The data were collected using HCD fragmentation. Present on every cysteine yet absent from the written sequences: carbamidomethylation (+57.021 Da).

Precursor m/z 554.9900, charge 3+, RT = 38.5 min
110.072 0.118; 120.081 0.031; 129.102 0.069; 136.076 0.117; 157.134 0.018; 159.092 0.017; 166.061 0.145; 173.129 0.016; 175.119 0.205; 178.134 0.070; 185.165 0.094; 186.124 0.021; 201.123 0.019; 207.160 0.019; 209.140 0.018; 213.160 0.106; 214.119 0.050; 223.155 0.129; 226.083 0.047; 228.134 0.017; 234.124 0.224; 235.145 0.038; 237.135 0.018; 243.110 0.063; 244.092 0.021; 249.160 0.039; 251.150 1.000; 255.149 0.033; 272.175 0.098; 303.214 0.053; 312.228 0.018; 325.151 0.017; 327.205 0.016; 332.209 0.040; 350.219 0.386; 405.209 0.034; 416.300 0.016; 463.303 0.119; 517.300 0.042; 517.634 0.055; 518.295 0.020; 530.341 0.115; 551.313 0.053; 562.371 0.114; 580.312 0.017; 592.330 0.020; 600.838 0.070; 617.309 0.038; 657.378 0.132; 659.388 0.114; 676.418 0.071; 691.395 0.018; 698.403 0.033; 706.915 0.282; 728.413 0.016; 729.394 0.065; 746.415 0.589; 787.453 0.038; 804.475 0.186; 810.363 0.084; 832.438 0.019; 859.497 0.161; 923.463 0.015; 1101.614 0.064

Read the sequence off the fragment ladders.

Taking the precursor at m/z 554.9900 with its charge of 3+, we get a neutral mass of 1661.948 Da.

For the y series, read from the C-terminus and start from water plus a proton (19.018):
y1 175.119: +156.101 = R
y2 303.214: +128.095 = K
y3 416.300: +113.086 = L/I
y4 530.341: +114.041 = N
y5 659.388: +129.047 = E
y6 746.415: +87.027 = S
y7 859.497: +113.082 = L/I
Whole peptide (MH+) minus the last y ion: 803.46 = a stretch that the mass alone does not identify

b ions in order from the N-terminus, measured from a proton (1.007):
b2 251.150: +250.143 = maybe H + L/I; order not shown
b3 350.219: +99.069 = V
b4 463.303: +113.084 = L/I
b5 562.371: +99.068 = V
b6 676.418: +114.047 = N
b7 804.475: +128.057 = Q

Partial sequence: <250.143>VLVNQLSENLKR. Mass does not tell L from I, so L stands for either.

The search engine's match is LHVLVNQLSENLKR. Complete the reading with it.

Gap 250.143 -> LH (250.143)
Its calculated mass is 1661.958 Da, and the precursor gives 1661.948.

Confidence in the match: fairly high, 90%
Explained peaks: 175.119 y1 | 303.214 y2 | 416.300 y3 | 530.341 y4 | 659.388 y5 | 746.415 y6 | 859.497 y7 | 600.838 y10 2+ | 657.378 y11 2+ | 706.915 y12 2+ | 517.300 y13 3+ | 251.150 b2 | 350.219 b3 | 463.303 b4 | 562.371 b5 | 676.418 b6 | 804.475 b7 | 729.394 y6-NH3 | 592.330 y10-NH3 2+ | 698.403 y12-NH3 2+ | 332.209 b3-H2O | 787.453 b7-NH3 | 223.155 a2 | 173.129 int LS-CO | 185.165 int VL-CO | 186.124 int VN-CO | 201.123 int LS | 209.140 int HV-CO | 213.160 int VL | 214.119 int VN | 226.083 int EN-H2O | 228.134 int NL | 237.135 int HV | 243.110 int NQ | 244.092 int EN | 312.228 int VLV | 327.205 int LVN | 110.072 immonium H | 517.634 y13 3+ 13C